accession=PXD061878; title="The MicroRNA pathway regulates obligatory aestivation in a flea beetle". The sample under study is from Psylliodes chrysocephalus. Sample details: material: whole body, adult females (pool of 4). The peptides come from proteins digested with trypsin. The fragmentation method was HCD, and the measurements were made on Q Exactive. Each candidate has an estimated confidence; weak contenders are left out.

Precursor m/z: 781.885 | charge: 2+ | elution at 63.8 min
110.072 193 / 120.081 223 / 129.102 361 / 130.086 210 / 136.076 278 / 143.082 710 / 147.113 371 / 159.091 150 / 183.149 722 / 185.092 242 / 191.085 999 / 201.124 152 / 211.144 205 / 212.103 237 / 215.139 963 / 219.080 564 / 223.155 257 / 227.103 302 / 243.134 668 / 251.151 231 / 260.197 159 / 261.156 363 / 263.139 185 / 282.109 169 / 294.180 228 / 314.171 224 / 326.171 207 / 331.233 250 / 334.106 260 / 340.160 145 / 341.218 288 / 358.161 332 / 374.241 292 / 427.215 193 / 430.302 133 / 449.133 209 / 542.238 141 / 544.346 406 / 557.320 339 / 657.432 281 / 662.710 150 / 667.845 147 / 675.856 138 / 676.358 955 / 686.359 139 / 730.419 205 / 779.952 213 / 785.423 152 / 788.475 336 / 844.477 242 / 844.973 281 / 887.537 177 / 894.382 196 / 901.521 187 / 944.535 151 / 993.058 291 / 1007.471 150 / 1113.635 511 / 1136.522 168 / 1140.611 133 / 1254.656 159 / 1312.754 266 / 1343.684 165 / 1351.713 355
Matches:
1. SMDDPEVMIGIINK as its M+1 isotope | fairly high, 90%
PTMs: none | Bond coverage: 10 of 13 | Observed mass: 1561.755 Da (M+1 peak) | Order not fixed by the main ion series: S1-M2, P5-E6, G10-I11
Fragment annotation:
y1-H2O	129.102
y1-NH3	130.086
y1	147.113
a2	191.085
b2	219.080
y2	261.156
int PEV	326.171
b3	334.106
int IIN	341.218
y3	374.241
b4	449.133
y5	544.346
y10++	557.320
y6	657.432
y7	788.475
y8	887.537
y10	1113.635
y12	1343.684